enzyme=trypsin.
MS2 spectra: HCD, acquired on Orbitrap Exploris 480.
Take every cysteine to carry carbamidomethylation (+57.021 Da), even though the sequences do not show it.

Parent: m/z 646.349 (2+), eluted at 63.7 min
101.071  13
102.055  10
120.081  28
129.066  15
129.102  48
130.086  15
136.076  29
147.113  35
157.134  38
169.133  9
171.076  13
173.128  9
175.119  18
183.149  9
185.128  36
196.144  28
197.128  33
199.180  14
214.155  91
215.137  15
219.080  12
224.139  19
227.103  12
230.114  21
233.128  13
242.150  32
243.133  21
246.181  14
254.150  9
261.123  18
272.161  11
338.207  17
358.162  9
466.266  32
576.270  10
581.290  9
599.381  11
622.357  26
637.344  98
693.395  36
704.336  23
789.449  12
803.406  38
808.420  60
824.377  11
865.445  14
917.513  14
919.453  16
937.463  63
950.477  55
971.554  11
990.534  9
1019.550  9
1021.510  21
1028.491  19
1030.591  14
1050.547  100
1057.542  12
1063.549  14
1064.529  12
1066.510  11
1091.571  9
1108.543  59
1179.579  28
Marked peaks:
ion	m/z
y1 +K	147.113
y2 +V	246.181
y4 +GY	466.266
y6 +GV	622.357
y7 +A	693.395
y8 +D	808.420
y9 +E	937.463
y10 +L	1050.547
b2 +QI	242.150
y1-H2O	129.102
y1-NH3	130.086
y9-H2O	919.453
b2-H2O	224.139
b3-NH3	338.207
b5-H2O	581.290
b9-H2O	865.445
a1	101.071
a2	214.155
prec-H2O^2	637.344
internal AG	129.066
internal LE-CO	215.137
internal LE	243.133
internal LED	358.162
imm E	102.055
imm Y	136.076
Proposed peptide: QILEDAGVGYVK (high)
PTMs: none
Chemical formula: C58H94N14O19
Share of listed intensity explained: 53%
Bonds covered: 8 of 11
Protein: Phosphoribosylformylglycinamidine synthase (purL, A0A6N2TJN0)
Residues: 887-898
Precursor neutral mass: 1290.683 Da